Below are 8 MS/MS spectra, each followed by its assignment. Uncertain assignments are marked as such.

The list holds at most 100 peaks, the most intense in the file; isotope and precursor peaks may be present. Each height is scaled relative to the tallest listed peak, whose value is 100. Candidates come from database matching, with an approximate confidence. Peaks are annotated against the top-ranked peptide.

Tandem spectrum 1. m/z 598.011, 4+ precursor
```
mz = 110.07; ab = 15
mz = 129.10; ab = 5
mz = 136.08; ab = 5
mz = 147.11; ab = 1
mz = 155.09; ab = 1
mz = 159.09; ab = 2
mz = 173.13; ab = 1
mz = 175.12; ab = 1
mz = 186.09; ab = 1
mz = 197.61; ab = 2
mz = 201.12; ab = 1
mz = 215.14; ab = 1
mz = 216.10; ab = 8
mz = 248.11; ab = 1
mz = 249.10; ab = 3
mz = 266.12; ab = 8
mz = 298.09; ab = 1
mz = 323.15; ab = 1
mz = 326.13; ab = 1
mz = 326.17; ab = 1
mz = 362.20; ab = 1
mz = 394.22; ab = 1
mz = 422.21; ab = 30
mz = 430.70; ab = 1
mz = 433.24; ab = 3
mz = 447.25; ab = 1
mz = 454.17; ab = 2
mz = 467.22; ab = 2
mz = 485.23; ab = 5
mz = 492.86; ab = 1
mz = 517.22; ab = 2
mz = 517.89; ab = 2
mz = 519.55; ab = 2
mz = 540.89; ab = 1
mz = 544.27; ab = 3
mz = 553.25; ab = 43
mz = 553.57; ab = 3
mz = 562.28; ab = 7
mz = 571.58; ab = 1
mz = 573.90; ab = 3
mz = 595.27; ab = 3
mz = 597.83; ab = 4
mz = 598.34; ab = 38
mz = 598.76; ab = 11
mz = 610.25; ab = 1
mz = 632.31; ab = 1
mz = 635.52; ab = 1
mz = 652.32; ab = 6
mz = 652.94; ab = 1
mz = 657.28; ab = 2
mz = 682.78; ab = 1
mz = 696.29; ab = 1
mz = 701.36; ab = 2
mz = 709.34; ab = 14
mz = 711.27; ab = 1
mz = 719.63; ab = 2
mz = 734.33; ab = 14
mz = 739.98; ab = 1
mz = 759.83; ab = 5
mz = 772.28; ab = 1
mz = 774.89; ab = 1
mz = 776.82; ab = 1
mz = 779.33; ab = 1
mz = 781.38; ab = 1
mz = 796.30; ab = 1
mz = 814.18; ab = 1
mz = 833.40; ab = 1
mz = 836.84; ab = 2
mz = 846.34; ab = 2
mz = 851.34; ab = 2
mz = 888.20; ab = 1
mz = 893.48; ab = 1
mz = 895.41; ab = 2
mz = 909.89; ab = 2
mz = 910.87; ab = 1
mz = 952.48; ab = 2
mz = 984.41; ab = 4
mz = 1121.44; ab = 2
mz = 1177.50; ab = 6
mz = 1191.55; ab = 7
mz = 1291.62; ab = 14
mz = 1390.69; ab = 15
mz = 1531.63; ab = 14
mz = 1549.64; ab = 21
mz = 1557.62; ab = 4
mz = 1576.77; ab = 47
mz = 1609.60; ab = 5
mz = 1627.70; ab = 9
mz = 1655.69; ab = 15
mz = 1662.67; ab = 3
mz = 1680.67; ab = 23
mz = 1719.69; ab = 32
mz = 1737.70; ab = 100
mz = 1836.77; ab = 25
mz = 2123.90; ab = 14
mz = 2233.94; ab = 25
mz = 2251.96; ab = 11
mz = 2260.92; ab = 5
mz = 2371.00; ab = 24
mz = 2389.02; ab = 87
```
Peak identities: y1 +K = 147.11, y3 +QS = 362.20, y4 +A = 433.24, y5 +E = 562.28, y7 +GD = 734.33, y8 +V = 833.40, y12(2+) = 682.78, y14 +GQ = 1549.64, y14(3+) = 517.22, y15 +M = 1680.67, y16 +G = 1737.70, y17 +V = 1836.77, y18(2+) +M = 984.41, y20 +GV = 2123.90, y21 +Q = 2251.96, b2 +HQ = 266.12, b3 +G = 323.15, b4 +V = 422.21, b5 +M = 553.25, b6 +V = 652.32, b7 +G = 709.34, b14(3+) = 519.55, b15 +V = 1655.69, b16(3+) +G = 571.58, b18(3+) +DE = 652.94, y1-18 = 129.10, y5-18 = 544.27, y14-18 = 1531.63, y15-18 = 1662.67, y16-18 = 1719.69, y17-18(2+) = 909.89, y21-18 = 2233.94, b2-18 = 248.11, b2-17 = 249.10, a4 = 394.22, a15 = 1627.70, parent = 2389.02, internal QG = 186.09, internal QS = 216.10, imm H = 110.07, imm Y = 136.08
Sequences that fit:
#1 HQGVMVGMGQKDSYVGDEAQSK + a calcium ion in place of two protons (+37.947 Da) (site open): 0.90

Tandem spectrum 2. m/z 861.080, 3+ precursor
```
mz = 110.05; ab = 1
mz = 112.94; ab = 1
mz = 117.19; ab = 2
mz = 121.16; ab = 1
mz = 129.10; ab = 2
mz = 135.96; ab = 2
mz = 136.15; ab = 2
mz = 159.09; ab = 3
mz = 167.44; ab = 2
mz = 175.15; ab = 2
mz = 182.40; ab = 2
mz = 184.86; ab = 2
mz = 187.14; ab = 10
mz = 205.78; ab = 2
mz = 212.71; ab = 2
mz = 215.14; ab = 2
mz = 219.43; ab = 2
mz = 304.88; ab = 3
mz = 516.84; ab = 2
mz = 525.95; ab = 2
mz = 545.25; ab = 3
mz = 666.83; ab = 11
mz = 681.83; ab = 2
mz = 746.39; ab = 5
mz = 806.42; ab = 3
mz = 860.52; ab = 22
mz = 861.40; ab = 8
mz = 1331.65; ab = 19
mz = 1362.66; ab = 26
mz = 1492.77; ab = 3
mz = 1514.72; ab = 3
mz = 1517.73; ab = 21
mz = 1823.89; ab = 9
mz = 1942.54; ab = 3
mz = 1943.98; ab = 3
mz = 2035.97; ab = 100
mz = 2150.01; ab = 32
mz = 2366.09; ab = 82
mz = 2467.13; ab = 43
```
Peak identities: -
Sequences that fit: not identified

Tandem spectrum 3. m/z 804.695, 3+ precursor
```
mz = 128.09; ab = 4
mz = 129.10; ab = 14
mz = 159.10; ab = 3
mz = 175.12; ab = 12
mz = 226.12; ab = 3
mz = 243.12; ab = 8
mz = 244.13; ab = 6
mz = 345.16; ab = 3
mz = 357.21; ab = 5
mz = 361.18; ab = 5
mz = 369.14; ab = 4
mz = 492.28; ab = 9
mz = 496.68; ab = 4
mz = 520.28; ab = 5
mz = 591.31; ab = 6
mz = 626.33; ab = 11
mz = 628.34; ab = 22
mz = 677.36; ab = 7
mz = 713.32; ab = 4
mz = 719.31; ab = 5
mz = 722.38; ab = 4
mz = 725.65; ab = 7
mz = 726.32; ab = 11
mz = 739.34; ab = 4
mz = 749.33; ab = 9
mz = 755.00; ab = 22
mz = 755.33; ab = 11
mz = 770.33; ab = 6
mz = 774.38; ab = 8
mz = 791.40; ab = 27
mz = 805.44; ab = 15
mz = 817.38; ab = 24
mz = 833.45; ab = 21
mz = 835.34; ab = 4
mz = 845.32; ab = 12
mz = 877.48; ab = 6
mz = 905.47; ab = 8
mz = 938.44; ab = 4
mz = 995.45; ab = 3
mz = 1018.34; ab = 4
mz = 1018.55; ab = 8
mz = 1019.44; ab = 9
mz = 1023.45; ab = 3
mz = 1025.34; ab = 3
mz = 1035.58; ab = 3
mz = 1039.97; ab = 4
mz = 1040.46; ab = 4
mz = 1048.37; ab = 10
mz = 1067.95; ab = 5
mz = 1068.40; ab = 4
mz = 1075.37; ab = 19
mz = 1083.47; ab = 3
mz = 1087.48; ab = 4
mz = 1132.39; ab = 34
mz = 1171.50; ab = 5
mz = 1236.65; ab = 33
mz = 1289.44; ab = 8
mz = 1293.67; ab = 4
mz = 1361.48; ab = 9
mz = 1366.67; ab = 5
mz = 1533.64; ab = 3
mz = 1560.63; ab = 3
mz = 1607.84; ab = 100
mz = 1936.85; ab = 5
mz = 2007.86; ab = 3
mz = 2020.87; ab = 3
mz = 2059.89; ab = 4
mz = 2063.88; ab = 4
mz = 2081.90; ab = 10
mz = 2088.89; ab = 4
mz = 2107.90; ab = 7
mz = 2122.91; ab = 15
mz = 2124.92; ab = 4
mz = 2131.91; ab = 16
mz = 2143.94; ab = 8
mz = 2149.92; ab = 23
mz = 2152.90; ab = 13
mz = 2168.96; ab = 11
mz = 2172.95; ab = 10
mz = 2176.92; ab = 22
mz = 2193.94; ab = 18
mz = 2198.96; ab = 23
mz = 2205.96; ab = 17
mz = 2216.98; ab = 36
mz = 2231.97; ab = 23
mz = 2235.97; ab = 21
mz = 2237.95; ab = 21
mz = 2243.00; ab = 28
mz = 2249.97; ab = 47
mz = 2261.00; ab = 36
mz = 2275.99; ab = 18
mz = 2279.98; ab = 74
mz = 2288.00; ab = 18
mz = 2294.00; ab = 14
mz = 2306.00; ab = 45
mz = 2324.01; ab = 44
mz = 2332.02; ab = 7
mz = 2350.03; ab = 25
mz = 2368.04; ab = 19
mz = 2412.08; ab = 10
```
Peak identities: -
Sequences that fit: unidentified

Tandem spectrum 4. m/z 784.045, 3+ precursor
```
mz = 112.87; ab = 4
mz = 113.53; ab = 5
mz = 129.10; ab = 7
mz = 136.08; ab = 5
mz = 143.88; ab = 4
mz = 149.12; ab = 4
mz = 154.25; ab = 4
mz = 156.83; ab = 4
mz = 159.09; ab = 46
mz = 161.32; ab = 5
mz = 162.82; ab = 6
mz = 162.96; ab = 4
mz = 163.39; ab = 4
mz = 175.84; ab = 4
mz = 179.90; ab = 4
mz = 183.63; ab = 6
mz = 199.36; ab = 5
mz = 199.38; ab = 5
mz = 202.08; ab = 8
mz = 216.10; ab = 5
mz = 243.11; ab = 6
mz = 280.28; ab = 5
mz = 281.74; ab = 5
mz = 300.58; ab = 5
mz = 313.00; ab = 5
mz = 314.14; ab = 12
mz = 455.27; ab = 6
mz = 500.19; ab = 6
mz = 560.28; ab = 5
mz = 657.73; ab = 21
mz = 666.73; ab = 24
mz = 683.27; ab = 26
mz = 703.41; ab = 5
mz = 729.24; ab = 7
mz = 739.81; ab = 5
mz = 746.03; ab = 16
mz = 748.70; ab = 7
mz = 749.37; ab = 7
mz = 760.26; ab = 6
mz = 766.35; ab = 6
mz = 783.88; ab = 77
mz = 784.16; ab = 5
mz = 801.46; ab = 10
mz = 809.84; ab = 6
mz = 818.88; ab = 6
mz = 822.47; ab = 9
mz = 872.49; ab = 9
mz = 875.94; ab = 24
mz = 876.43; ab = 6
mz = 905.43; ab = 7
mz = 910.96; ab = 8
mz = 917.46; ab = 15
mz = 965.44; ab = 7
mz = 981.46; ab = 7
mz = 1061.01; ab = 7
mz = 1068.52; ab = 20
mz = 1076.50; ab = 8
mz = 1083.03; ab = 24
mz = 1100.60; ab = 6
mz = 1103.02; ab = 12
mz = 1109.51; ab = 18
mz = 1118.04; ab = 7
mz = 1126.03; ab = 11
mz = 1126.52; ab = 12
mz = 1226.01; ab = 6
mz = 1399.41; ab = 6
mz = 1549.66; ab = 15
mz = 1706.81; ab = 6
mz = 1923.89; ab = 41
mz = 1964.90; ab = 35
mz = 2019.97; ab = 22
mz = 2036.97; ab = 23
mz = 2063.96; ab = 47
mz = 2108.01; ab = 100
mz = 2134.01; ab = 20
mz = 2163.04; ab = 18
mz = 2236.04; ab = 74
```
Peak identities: y7 = 801.46, y8 +A = 872.49, y10 +DL = 1100.60, y16(2+) = 905.43, y17 +N = 1923.89, y18 +L = 2036.97, y19 +A = 2108.01, y20(3+) +Q = 746.03, b2 +NQ = 243.11, b3 +A = 314.14, b12(2+) = 683.27, b13(2+) +L = 739.81, b14 +A = 1549.66, b15-18(2+) = 809.84, imm Y = 136.08
Sequences that fit:
#1 NQALNTDNYGHDLASVQALQR and a sodium ion in place of a proton (+21.982 Da), position not fixed by the fragments: 0.40
#2 something unlisted: 0.60

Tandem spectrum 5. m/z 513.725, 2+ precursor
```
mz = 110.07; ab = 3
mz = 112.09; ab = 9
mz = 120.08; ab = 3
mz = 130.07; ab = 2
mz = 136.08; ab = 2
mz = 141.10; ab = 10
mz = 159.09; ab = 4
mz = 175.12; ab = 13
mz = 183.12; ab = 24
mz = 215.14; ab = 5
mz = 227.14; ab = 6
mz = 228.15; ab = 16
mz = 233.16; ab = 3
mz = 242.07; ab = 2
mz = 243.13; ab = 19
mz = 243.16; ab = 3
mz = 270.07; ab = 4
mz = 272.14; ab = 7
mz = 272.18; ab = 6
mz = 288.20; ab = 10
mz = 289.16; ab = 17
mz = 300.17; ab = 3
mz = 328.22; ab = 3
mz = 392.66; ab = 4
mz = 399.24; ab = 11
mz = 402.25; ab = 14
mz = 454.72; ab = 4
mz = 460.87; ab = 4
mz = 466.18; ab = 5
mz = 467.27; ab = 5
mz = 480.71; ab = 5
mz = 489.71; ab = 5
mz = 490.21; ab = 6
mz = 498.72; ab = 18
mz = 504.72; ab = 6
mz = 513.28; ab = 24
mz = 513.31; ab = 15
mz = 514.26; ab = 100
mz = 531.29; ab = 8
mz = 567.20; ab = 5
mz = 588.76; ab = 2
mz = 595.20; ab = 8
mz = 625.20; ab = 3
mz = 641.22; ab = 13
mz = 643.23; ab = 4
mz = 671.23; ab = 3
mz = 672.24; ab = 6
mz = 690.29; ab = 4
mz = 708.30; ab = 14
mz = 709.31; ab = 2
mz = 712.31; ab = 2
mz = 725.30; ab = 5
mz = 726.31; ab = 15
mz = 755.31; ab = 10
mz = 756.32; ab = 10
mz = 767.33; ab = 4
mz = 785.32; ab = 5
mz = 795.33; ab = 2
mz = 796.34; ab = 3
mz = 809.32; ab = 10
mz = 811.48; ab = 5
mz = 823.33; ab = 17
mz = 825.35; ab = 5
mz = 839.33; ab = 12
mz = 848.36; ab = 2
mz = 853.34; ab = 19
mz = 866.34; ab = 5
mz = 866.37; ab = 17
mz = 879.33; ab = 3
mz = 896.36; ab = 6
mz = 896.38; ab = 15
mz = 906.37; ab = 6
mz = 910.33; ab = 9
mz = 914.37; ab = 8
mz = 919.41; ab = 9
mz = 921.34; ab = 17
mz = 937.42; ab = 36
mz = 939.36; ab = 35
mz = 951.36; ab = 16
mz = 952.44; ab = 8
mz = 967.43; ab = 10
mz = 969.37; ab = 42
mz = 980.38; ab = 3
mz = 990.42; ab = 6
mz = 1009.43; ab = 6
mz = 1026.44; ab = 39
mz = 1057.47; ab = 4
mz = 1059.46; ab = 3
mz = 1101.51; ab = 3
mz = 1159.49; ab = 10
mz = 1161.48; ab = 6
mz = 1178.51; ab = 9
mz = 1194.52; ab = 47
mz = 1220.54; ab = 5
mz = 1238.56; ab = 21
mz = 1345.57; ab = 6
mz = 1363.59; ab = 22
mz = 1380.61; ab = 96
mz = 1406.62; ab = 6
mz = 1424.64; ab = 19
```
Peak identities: y1 +R = 175.12, y2 +N = 289.16, y3 +L = 402.25, y5 +SE[+52.9115] = 671.23, y6(2+) +I = 392.66, b2 +IE = 243.13, b5 +ISE[+52.9115] = 625.20, y2-17 = 272.14, a2 = 215.14, a3 = 328.22, parent-18(2+) = 504.72, parent = 1026.44, imm R-17 = 112.09
Sequences that fit:
#1 IEISELNR with an iron(III) ion in place of three protons (+52.911 Da); the site is not settled: 0.40
#2 something unlisted: 0.60

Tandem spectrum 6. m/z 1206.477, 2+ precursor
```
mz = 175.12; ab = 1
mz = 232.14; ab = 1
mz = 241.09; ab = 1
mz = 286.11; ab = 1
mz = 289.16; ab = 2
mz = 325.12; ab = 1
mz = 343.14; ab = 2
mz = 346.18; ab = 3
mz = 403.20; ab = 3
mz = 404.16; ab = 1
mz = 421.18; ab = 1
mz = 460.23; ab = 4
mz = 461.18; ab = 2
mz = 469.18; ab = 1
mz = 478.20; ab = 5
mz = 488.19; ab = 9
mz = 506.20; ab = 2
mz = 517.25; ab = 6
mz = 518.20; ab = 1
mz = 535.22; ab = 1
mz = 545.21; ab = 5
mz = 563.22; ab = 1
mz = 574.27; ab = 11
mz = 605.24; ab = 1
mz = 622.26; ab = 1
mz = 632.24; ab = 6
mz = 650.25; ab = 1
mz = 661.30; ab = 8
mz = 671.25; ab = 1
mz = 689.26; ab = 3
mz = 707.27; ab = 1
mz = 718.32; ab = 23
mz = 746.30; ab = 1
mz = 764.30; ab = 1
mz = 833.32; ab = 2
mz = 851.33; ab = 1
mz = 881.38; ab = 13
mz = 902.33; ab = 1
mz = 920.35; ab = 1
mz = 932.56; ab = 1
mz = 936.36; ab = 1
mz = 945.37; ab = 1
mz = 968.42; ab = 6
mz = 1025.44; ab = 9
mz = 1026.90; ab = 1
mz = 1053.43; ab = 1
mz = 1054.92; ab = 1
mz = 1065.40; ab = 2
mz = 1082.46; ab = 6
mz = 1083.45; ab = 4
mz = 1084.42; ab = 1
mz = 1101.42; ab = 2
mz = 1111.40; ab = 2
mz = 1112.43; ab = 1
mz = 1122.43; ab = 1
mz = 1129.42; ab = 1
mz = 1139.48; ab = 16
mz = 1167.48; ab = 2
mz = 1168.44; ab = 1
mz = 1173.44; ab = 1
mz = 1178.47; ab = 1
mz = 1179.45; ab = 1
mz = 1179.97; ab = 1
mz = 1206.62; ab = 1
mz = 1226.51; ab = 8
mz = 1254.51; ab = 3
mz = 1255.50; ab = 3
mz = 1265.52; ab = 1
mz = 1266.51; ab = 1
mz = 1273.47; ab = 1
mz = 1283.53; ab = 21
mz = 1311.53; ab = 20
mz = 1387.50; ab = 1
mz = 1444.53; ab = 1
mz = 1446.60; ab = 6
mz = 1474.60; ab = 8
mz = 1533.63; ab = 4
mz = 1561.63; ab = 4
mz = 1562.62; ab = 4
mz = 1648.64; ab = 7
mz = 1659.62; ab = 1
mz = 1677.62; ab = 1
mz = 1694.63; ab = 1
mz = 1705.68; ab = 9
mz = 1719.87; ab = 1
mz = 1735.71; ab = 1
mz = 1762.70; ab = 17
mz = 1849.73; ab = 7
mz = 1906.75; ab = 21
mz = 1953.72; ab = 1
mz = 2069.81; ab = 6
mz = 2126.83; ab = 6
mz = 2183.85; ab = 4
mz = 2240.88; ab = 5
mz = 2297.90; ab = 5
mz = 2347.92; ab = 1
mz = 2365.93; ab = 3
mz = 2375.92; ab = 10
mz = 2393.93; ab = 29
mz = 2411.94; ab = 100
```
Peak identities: y1 +R = 175.12, y2 +G = 232.14, y3 +G = 289.16, y4 +G = 346.18, y5 +G = 403.20, y6 +G = 460.23, y7 +G = 517.25, y8 +G = 574.27, y9 +S = 661.30, y10 +G = 718.32, y11 +Y = 881.38, y12 +S = 968.42, y13 +G = 1025.44, y14 +G = 1082.46, y15 +G = 1139.48, y16 +S = 1226.51, y17 +G = 1283.53, y18 +Y = 1446.60, y19 +S[+27.9949] = 1561.63, y20 +S = 1648.64, y21 +G = 1705.68, y22 +G = 1762.70, y23 +S = 1849.73, y24 +G = 1906.75, y25 +Y = 2069.81, y26 +G = 2126.83, y27 +G = 2183.85, y28 +G = 2240.88, y29 +G = 2297.90, b5 = 286.11, b6 +G = 343.14, b7 +Y = 506.20, b8 +G = 563.22, b9 +S = 650.25, b10 +G = 707.27, b11 +G = 764.30, b12 +S = 851.33, b14 +S[+27.9949]Y = 1129.42, b16 +GS = 1273.47, b18 +GG = 1387.50, b19 +G = 1444.53, b21 +SY = 1694.63, y16-17(2+) = 605.24, y17-18 = 1265.52, y17-17 = 1266.51, y24-17(2+) = 945.37, y25-17(2+) = 1026.90, y26-18(2+) = 1054.92, y28-17(2+) = 1112.43, b6-18 = 325.12, b7-18 = 488.19, b8-18 = 545.21, b9-18 = 632.24, b10-18 = 689.26, b12-18 = 833.32, b14-18 = 1111.40, b15-18 = 1168.44, a7 = 478.20, a8 = 535.22, a9 = 622.26, a14 = 1101.42, parent = 2411.94, y19+i = 1562.62
Sequences that fit:
#1 GGGGGGYGSGGSS[+27.9949]YGSGGGSYGSGGGGGGGR: 0.70
#2 GGGGGGYGSGGS[+27.9949]SYGSGGGSYGSGGGGGGGR: 0.10
#3 GGGGGGYGSGGSSYGS[+27.9949]GGGSYGSGGGGGGGR: 0.05
#4 something unlisted: 0.15
Too few site-determining ions to place the modification firmly.

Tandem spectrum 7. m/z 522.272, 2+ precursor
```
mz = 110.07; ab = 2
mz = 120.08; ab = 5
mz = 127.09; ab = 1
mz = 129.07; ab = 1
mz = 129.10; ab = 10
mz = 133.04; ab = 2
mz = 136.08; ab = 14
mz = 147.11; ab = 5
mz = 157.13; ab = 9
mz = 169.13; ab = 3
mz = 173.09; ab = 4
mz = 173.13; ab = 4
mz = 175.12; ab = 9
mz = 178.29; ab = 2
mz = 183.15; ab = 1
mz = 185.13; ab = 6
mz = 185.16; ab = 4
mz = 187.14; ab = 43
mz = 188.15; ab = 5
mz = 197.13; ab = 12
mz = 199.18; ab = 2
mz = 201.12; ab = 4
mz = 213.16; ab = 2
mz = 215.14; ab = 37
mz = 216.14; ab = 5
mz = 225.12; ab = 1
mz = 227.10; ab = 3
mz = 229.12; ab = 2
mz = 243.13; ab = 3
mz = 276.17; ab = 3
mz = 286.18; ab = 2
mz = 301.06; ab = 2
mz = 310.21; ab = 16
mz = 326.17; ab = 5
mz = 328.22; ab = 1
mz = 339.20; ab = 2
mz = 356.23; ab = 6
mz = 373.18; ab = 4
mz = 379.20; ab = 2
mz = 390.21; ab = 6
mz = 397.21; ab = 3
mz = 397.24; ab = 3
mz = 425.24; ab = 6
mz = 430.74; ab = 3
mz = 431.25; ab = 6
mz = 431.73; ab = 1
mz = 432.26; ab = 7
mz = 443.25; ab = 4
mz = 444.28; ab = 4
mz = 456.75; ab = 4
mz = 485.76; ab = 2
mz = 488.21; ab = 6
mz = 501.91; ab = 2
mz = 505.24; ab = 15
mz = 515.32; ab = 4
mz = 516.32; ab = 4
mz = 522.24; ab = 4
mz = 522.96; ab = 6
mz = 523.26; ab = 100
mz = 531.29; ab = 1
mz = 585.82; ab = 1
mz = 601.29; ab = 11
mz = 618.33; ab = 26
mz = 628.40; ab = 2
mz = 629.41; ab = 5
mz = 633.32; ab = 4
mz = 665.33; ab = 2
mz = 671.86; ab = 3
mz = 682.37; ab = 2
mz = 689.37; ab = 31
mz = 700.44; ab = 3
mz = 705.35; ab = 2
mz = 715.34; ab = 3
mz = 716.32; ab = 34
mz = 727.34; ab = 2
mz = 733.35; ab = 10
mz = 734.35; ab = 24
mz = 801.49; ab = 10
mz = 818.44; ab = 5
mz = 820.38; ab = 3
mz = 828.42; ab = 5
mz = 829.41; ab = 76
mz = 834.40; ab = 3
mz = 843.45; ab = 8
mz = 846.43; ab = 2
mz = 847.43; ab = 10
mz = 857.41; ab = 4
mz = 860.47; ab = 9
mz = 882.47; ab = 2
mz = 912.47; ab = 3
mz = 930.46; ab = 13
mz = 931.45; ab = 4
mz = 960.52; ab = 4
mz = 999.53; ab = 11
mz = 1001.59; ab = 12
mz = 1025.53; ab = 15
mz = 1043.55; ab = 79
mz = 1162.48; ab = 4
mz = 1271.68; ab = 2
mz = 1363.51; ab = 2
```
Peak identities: -
Sequences that fit: no peptide assigned

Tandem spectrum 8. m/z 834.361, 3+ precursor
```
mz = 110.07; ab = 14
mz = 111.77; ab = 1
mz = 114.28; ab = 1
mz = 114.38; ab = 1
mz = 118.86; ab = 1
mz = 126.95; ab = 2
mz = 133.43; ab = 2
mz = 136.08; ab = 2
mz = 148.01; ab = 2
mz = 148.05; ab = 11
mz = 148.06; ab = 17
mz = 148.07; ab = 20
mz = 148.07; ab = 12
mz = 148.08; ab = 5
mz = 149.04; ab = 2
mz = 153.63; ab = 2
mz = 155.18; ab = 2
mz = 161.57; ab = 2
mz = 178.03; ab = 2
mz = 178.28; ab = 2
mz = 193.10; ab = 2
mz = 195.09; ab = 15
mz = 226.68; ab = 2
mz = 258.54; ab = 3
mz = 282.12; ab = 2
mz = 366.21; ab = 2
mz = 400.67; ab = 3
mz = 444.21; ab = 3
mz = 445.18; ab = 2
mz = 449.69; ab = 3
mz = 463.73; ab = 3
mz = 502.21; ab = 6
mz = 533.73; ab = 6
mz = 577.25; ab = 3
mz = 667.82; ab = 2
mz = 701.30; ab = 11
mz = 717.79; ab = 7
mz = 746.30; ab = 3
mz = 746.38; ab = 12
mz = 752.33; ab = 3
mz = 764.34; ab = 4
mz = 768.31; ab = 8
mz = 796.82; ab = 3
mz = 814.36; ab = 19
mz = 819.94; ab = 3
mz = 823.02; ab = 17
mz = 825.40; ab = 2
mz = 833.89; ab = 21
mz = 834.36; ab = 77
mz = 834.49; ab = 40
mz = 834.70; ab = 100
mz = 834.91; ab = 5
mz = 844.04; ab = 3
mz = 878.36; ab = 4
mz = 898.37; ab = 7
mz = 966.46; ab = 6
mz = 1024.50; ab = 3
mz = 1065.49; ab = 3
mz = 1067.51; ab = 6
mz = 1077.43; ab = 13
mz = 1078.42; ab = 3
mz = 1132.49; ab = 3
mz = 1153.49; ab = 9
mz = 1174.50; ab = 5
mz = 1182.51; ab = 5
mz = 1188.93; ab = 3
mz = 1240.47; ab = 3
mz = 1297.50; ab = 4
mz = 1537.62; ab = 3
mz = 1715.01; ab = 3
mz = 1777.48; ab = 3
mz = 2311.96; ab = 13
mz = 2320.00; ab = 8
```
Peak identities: y8 = 746.38, y10 +GY = 966.46, y11 +T = 1067.51, y23(2+) = 1182.51, b2 +HG = 195.09, b3 +S = 282.12, b4 +Y = 445.18, b5 +G = 502.21, b10 = 1077.43, b12 +YG = 1297.50, b13(2+) +H = 717.79, b14(2+) +T = 768.31, b15(2+) +G = 796.82, b16(2+) +Y = 878.36, parent(3+) = 834.36, imm H = 110.07, imm Y = 136.08, parent(3+)+i = 834.70
Sequences that fit:
#1 HGSYGPAEYDYGHTGYGPSGGSR[+0.9840]K: 0.85
#2 something unlisted: 0.15
Elemental formula: C109H149N31O38; Share of listed intensity explained: 47%

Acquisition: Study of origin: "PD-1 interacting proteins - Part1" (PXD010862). Sampled organism(s): Mus musculus. The study identifies proteins interacting with the coinhibitory receptor PD-1 in primary mouse CD4+ effector T cells by affinity purification of endogenously Twin-Strep-tagged PD-1 followed by mass spectrometry. Cells from PD-1-OST knock-in mice and from wild-type control mice were left unstimulated or treated with pervanadate for 2, 5 or 15 min, in three independent biological replicates. The protease here was trypsin. Mass spectrometer: Orbitrap Fusion Lumos. Fragments with a clear isotope pattern were recalculated as singly charged ions.